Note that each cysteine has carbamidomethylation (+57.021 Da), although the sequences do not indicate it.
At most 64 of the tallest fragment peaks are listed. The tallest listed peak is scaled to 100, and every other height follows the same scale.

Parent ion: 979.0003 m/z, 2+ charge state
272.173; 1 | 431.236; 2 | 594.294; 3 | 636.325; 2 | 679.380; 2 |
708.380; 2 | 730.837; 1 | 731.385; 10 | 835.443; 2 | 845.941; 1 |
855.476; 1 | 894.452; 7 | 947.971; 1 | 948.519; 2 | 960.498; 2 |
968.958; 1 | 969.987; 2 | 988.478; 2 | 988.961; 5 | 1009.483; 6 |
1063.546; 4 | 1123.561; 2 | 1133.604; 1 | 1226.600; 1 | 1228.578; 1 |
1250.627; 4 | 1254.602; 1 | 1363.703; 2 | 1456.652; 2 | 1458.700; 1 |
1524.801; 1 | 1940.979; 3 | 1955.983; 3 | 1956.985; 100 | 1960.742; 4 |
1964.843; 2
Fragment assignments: 1956.985 [precursor], 731.385 [y6], 894.452 [y7], 1009.483 [y8], 1063.546 [b9], 1250.627 [y10], 594.294 [b5], 1363.703 [y11], 948.519 [b8], 969.987 [precursor-18^2], 835.443 [b7], 431.236 [b4], 1226.600 [b10], 272.173 [y2]
Peptide: APVYYLQLDYPQAYPR
Estimated probability: 0.99
Calculated monoisotopic mass: 1955.9781 Da | Mass error: +4.0 ppm | Explained intensity: 77% | Bonds covered: 8 of 15 | Protein match: SusC-like TonB-dependent receptor (Fjoh_2008, A5FIC5) | Taxon: Flavobacterium johnsoniae

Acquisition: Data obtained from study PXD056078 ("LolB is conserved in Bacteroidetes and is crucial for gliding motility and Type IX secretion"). Organism: Flavobacterium johnsoniae. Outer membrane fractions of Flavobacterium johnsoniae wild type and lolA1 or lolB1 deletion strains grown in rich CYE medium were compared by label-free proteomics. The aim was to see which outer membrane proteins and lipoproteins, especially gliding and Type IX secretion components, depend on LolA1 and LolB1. The protein sample was treated with trypsin for digestion. Spectrometer: timsTOF Pro.